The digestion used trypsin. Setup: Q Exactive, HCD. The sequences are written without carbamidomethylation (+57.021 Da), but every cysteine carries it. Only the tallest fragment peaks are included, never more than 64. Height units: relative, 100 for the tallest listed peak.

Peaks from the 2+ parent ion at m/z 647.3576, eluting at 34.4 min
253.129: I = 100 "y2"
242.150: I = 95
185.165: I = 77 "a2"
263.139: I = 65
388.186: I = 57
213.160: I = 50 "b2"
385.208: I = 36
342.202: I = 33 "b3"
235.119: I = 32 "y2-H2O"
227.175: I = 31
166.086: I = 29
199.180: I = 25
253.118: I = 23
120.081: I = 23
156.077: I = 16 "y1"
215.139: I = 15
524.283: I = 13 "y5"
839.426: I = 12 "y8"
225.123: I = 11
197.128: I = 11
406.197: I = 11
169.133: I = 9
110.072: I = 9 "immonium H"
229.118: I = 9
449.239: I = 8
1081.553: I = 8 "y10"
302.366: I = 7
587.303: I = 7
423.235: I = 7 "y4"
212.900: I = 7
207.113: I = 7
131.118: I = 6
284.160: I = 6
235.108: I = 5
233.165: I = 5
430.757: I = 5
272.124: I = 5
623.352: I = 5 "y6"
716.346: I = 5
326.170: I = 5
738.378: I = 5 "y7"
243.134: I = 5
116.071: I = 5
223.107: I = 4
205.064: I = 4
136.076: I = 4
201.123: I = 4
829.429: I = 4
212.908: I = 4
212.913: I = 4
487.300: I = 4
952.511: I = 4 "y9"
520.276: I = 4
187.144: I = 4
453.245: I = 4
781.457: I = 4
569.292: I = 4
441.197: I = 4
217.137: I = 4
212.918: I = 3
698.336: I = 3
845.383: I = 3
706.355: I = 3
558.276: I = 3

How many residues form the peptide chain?
12 residues in total.

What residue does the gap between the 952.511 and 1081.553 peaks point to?
With a residue mass of 129.043, glutamate (E) matches the gap of 129.042.

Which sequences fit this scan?
IVEITDVTGIPH (confidence 0.99)